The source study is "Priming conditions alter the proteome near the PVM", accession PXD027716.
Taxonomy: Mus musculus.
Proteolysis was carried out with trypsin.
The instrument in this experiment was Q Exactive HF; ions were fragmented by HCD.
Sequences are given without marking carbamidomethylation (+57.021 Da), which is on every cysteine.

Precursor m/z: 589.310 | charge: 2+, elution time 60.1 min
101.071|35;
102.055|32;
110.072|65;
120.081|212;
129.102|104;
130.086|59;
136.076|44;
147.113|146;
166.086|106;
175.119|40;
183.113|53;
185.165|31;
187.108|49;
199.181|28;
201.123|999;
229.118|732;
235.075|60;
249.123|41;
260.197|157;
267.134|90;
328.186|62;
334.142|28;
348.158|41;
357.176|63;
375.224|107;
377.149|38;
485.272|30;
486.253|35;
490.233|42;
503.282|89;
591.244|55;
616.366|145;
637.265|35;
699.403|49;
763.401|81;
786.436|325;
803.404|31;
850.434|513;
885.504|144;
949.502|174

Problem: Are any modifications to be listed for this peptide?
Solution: Yes, specifically oxidation on M5.

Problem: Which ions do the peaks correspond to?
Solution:
y1 +K	147.11
y2 +L	260.20
y3 +D	375.22
y4 +Q	503.28
y5 +I	616.37
y6 +M[+15.9949]	763.40
y7 +S	850.43
y8 +V	949.50
b2 +DL	229.12
b3 +V	328.19
b7	803.40
y1-H2O	129.10
y1-NH3	130.09
y4-H2O	485.27
y4-NH3	486.25
y6-CH4SO	699.40
y7-CH4SO	786.44
y8-CH4SO	885.50
a2	201.12
internal VS	187.11
internal SM[+15.9949]	235.08
internal VSM[+15.9949]	334.14
internal SM[+15.9949]I	348.16
internal IQD	357.18
imm Q	101.07

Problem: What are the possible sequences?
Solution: DLVSM[+15.9949]IQDLK
Confidence: 0.99

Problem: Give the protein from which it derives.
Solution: Receptor-type tyrosine-protein phosphatase C (Ptprc, P06800), residues 1125 to 1134; the same sequence is also encoded elsewhere (other genes: 1).